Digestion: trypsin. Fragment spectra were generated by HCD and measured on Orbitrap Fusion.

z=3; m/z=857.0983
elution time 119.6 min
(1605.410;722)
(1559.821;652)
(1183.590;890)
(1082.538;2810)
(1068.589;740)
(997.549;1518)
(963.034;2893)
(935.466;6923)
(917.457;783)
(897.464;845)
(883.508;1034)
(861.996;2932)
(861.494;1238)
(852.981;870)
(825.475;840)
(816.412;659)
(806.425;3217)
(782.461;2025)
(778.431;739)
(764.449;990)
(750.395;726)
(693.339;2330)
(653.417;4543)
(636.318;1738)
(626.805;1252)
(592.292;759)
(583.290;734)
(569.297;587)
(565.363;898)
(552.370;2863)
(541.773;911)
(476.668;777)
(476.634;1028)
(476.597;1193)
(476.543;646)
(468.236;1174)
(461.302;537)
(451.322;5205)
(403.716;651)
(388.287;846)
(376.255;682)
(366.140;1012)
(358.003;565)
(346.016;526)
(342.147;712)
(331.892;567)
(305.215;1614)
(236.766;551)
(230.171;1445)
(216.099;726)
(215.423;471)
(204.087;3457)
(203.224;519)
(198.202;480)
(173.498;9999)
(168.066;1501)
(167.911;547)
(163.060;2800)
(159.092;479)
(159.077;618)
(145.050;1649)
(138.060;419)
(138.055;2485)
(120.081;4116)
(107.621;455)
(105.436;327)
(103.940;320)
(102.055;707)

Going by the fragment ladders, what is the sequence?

Neutral mass 2568.273 Da (precursor m/z 857.0983, 3+).

Reading the y ions from the C-terminus, with water plus a proton (19.018) as the start:
y1 451.322: +432.304 = K(+304.21)
y2 552.370: +101.048 = T
y3 653.417: +101.047 = T
y4 782.461: +129.044 = E
y5 883.508: +101.047 = T
y6 997.549: +114.041 = N
y7 1068.589: +71.040 = A
Spacing between the final y ion and MH+: 1500.69 = a stretch of undetermined residues

b ladder, read from the N-terminal end, beginning with a proton (1.007):
b? 636.318: +635.311 = a stretch of undetermined residues
b? 693.339: +57.021 = G
b? 806.425: +113.086 = L/I
b? 935.466: +129.041 = E
b? 1082.538: +147.072 = F
b? 1183.590: +101.052 = T

Given the precursor mass, the b ion at 1183.590 and the y ion at 1068.589 break bonds that are 318.11 apart: a stretch of undetermined residues

Reading, N- to C-terminus: [635.311]GLEFT[318.11]ANTETTK[TMTpro] (unresolved stretches are given as masses). Each L may be isoleucine.

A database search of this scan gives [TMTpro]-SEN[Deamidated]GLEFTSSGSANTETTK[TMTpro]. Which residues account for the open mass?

- [TMTpro]-SEN[Deamidated]: calculated 635.309, observed 635.311
- SSGS: calculated 318.118, observed 318.11
The whole peptide comes to 2568.269 Da, against 2568.273 measured.

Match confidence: 95%
Identified fragments: E immonium at 102.055, F immonium at 120.081, int. SA at 159.077, int. NT at 216.099, tag ion at 305.215, y1 at 451.322, y2 at 552.370, b3 at 636.318, y3 at 653.417, b4 at 693.339, y4-H2O at 764.449, a5 at 778.431, y4 at 782.461, b5 at 806.425, y5 at 883.508, b6-H2O at 917.457, b6 at 935.466, y6 at 997.549, y7 at 1068.589, b7 at 1082.538, b8 at 1183.590